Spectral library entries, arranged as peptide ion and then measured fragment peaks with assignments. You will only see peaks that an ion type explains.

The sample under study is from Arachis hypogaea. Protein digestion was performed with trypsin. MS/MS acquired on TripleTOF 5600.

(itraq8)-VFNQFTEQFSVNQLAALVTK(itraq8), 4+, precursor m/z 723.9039
    305.209/17 "intact tag"
    356.190/12 "NQL internal"
    404.274/60 "b1"
    451.314/100 "y1"
    551.341/22 "b2"
    552.364/35 "y2"
    665.392/24 "b3"
    764.522/17 "y4"
    793.438/27 "b4"
    906.587/25 "y6"
    940.521/12 "b5"
    1298.660/12 "b8"
Reliability: 0.99

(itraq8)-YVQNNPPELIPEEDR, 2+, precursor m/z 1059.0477
    175.118/38 "y1"
    290.146/17 "y2"
    468.280/77 "b1"
    539.340/11 "a2"
    567.351/23 "b2"
    645.287/71 "y5"
    695.406/22 "b3"
    758.353/11 "y6"
    809.452/39 "b4"
    871.443/22 "y7"
    923.493/100 "b5"
    982.485/11 "y8-H2O"
    1020.555/16 "b6"
    1050.521/41 "p-NH3 2+"
    1097.550/12 "y9"
    1177.583/14 "y10-NH3"
    1194.608/42 "y10"
    1308.634/14 "y11"
    1359.704/27 "b9"
    1472.811/25 "b10"
Reliability: 0.99

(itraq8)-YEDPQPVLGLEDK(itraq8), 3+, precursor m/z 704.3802
    136.075/24 "imm. Y"
    305.209/30 "intact tag"
    451.315/100 "y1"
    468.274/14 "b1"
    566.341/34 "y2"
    597.323/13 "b2"
    695.382/28 "y3"
    712.352/57 "b3"
    808.462/13 "y4"
    809.389/13 "b4"
    865.482/34 "y5"
    937.468/63 "b5"
    978.591/27 "y6"
    1034.506/17 "b6"
    1133.569/16 "b7"
Reliability: 0.99

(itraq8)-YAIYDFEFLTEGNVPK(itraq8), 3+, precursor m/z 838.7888
    136.077/12 "imm. Y"
    172.072/5 "GN internal"
    197.128/5 "VP internal"
    203.104/8 "TE-CO internal"
    215.139/6 "LT internal"
    231.097/12 "TE internal"
    249.124/5 "FE-CO internal"
    263.104/5 "DF internal"
    277.119/13 "FE internal"
    279.099/11 "YD internal"
    288.119/4 "TEG internal"
    305.212/16 "intact tag"
    402.159/5 "TEGN internal"
    440.277/13 "a1"
    451.315/29 "y1"
    468.274/48 "b1"
    511.317/9 "a2"
    539.310/62 "b2"
    548.370/5 "y2"
    624.399/10 "a3"
    647.435/4 "y3"
    652.395/66 "b3"
    761.487/4 "y4"
    815.449/16 "b4"
    818.507/13 "y5"
    930.485/95 "b5"
    1077.568/16 "b6"
    1206.597/100 "b7"
    1325.672/5 "a8"
    1353.676/22 "b8"
Reliability: 0.99